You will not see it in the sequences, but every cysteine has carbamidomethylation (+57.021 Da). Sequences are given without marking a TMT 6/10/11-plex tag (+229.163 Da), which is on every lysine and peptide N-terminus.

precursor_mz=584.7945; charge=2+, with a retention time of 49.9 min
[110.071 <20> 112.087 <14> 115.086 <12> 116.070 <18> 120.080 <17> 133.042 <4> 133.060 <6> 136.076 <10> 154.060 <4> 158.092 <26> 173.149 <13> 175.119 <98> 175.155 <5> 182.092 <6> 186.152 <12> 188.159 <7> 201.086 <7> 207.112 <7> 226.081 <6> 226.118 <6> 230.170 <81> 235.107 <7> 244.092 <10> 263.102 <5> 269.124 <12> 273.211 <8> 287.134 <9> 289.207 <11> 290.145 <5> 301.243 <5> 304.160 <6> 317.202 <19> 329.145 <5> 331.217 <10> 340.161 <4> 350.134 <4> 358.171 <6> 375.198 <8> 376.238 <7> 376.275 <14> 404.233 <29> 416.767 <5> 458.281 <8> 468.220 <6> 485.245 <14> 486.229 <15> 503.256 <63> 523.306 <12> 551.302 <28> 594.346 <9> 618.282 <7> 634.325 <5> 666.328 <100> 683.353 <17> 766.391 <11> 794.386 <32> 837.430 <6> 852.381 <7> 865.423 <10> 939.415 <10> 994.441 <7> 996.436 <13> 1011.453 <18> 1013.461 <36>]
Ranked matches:
1. SSFDQAER	0.99
Calculated monoisotopic mass: 1167.5723 Da
Share of listed intensity explained: 68%
Cleavages seen: 7 of 7
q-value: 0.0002
Protein match: Isoform 2 of Elongation factor 1-delta (EEF1D, P29692-2)
Residues: 168-175
Protein's organism: Homo sapiens
Observed mass: 1167.574 Da
Residues whose order the peaks leave open: none
Peak labels: 112.087 R-NH3 immonium; 120.080 F immonium; 158.092 y1-NH3; 175.119 y1; 201.086 internal AE; 207.112 internal SF-CO; 230.170 intact tag; 235.107 internal SF; 244.092 internal DQ; 263.102 internal FD; 287.134 y2-NH3; 289.207 a1; 304.160 y2; 317.202 b1; 329.145 internal QAE; 350.134 internal SFD; 358.171 y3-NH3; 375.198 y3; 376.238 a2; 404.233 b2; 485.245 y4-H2O; 486.229 y4-NH3; 503.256 y4; 523.306 a3; 551.302 b3; 618.282 y5; 666.328 b4; 766.391 a5; 794.386 b5; 837.430 a6; 852.381 y7; 865.423 b6

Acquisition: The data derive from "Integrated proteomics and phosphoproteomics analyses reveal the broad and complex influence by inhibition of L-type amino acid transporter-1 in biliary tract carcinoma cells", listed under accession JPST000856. The sample was taken from Homo sapiens. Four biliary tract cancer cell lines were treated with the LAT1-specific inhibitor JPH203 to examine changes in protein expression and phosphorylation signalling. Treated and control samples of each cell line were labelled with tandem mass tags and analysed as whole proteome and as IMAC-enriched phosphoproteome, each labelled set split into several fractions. Experimental condition: strain: KKU-055; material: biliary tract cancer cells; extract: whole proteome. Digestion protease: trypsin. For these measurements the instrument was Q Exactive.